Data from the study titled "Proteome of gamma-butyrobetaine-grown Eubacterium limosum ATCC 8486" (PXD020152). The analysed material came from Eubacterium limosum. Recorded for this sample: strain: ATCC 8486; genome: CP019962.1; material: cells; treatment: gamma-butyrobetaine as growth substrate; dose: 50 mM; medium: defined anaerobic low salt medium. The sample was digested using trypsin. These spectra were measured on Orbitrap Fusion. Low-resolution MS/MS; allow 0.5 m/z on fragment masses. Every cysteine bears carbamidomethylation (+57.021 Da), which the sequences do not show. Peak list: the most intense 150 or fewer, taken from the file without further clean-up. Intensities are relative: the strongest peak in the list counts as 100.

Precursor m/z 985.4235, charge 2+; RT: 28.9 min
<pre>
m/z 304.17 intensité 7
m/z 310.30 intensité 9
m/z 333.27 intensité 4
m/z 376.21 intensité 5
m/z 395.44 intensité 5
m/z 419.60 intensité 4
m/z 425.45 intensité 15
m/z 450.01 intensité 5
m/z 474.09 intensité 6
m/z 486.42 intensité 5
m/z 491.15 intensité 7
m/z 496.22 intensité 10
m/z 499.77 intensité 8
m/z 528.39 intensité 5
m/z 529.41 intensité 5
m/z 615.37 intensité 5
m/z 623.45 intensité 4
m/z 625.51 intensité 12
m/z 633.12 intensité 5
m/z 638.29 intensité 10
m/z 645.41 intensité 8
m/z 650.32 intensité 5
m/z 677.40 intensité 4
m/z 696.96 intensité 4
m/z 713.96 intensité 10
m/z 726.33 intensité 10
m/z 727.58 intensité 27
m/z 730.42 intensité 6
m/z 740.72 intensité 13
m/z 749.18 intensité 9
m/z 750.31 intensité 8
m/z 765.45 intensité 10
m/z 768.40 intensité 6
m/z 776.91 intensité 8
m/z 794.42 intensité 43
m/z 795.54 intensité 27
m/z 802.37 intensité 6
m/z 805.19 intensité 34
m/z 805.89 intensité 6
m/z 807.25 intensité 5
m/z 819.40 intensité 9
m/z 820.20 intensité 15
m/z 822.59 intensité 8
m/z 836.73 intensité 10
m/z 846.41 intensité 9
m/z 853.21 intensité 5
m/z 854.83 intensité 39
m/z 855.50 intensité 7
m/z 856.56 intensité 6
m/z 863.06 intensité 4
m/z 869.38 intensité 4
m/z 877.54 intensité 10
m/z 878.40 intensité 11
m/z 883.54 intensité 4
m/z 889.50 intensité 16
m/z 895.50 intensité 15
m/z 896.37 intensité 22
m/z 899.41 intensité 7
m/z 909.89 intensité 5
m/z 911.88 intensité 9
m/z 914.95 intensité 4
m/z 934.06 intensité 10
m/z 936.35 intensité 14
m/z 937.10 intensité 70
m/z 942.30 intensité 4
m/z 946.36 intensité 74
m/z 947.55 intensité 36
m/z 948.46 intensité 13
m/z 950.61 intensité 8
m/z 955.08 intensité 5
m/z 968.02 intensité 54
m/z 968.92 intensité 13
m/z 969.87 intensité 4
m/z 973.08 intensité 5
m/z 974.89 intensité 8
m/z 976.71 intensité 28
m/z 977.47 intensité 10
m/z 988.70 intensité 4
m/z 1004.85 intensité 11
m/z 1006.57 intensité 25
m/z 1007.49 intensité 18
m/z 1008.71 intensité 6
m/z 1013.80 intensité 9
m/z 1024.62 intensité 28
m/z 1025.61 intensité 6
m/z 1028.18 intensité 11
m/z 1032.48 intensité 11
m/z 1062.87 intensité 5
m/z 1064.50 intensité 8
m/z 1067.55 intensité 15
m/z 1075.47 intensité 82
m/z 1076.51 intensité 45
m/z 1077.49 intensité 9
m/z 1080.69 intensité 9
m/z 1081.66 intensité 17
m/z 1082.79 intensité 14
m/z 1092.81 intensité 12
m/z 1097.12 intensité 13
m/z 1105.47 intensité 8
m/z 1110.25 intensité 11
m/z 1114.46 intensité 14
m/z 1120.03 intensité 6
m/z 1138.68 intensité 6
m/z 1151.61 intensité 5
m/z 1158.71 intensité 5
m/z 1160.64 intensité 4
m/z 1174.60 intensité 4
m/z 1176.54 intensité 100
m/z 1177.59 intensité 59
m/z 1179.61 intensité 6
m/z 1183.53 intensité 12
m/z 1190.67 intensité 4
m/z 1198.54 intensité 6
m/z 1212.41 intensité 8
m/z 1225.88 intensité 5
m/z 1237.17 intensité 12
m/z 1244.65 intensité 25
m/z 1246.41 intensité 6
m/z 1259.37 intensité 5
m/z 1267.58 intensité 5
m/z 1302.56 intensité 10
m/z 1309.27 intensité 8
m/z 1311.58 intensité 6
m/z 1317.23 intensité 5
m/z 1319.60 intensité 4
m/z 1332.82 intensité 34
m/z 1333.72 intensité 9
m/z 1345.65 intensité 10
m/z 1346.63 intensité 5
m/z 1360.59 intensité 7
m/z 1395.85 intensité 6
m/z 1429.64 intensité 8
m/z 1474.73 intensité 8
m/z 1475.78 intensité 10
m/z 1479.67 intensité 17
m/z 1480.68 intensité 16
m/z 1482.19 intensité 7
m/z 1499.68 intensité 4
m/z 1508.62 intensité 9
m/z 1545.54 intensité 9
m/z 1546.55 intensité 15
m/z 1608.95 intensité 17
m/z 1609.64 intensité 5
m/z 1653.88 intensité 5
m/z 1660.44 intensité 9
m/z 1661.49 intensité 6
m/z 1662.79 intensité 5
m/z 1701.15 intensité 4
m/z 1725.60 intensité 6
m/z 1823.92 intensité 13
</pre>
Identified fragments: 310.30 (y2 +YK) | 425.45 (y3 +D) | 496.22 (y4 +A) | 625.51 (y5 +E) | 726.33 (y6 +T) | 889.50 (y7 +Y) | 946.36 (y8 +G) | 1075.47 (y9 +E) | 1176.54 (y10 +T) | 1332.82 (y12 +GV) | 1479.67 (y13 +M(+15.99)) | 740.72 (y13++) | 1608.95 (y14 +E) | 805.19 (y14++) | 854.83 (y15++ +V) | 638.29 (b5) | 794.42 (b7 +GV) | 895.50 (b8 +T) | 1024.62 (b9 +E) | 1081.66 (b10 +G) | 1244.65 (b11 +Y) | 1345.65 (b12 +T) | 1474.73 (b13 +E) | 1545.54 (b14 +A) | 1823.92 (b16 +DY) | 1158.71 (y10-H2O) | 677.40 (b6-H2O) | 877.54 (b8-H2O) | 1006.57 (b9-H2O) | 976.71 (parent-H2O++) | 795.54 (b7 iso1) | 947.55 (y8 iso1) | 1007.49 (b9-H2O iso1) | 1025.61 (b9 iso1) | 1076.51 (y9 iso1) | 1082.79 (b10 iso1) | 1177.59 (y10 iso1) | 1333.72 (y12 iso1) | 1346.63 (b12 iso1) | 1480.68 (y13 iso1)
Suggested sequence: DFVEM(+15.99)GVTEGYTEADYK
Conf.: 0.99
Modified residues: oxidation on M5; Molecular formula: C86H124N18O33S; Theoretical neutral mass: 1968.8299 Da; Error: +1.3 ppm; Matched intensity: 50%; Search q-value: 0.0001; Protein: CRISPR-associated protein (B2M23_03890, A0AAC9QSA5); Organism: Eubacterium limosum; Observed mass: 1968.832 Da; Residues whose order the peaks leave open: D1-F2, G6-V7